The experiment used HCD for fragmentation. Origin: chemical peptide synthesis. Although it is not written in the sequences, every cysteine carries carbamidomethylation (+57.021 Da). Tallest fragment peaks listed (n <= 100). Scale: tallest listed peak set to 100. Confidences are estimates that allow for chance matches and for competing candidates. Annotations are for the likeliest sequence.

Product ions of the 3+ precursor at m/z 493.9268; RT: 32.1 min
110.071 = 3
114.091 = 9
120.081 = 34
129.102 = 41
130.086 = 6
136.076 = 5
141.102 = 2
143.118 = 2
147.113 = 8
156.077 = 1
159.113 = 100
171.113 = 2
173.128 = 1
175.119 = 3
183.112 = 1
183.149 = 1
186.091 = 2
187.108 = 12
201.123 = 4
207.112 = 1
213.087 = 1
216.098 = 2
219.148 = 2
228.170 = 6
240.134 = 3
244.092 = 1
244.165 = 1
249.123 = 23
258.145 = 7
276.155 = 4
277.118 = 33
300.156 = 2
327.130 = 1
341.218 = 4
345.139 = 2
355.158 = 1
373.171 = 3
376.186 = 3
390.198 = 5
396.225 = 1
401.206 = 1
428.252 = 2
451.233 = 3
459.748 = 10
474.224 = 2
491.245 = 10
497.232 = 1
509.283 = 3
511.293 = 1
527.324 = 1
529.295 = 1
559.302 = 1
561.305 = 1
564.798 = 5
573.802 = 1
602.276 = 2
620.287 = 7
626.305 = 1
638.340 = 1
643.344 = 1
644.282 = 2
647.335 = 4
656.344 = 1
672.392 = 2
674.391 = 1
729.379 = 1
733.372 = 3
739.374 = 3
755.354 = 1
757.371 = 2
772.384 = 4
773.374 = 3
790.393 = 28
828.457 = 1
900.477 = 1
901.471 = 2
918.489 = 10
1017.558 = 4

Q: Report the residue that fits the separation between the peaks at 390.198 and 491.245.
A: Measured gap 101.047 versus residue mass 101.048: a match to threonine (T).

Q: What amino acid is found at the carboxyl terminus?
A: Lysine [K].

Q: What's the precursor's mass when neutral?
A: The neutral mass is 1478.759 Da, from (m/z − 1.00728) × 3.

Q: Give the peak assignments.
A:
y1 +K	147.113
y2 +E	276.155
y3 +N	390.198
y4 +T	491.245
y5 +E	620.287
y6 +L	733.372
y7 +G	790.393
y8 +K	918.489
y8^2+	459.748
y9 +V	1017.558
y9^2+	509.283
y10^2+ +E	573.802
y11^2+ +F	647.335
b2 +SV	187.108
y1-H2O	129.102
y1-NH3	130.086
y2-H2O	258.145
y3-NH3	373.171
y4-NH3	474.224
y5-H2O	602.276
y7-H2O	772.384
y7-NH3	773.374
y8-H2O	900.477
y8-NH3^2+	451.233
y10-H2O^2+	564.798
a2	159.113
GL-CO internal	143.118
GL internal	171.113
TN internal	216.098
VK internal	228.170
NE internal	244.092
FE-CO internal	249.123
FE internal	277.118
GLE internal	300.156
ETN-H2O internal	327.130
ETN internal	345.139
VFE internal	376.186
GLET internal	401.206
KGLE internal	428.252
Imm-F	120.081

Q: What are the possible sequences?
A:
- SVFEVKGLETNEK - 0.99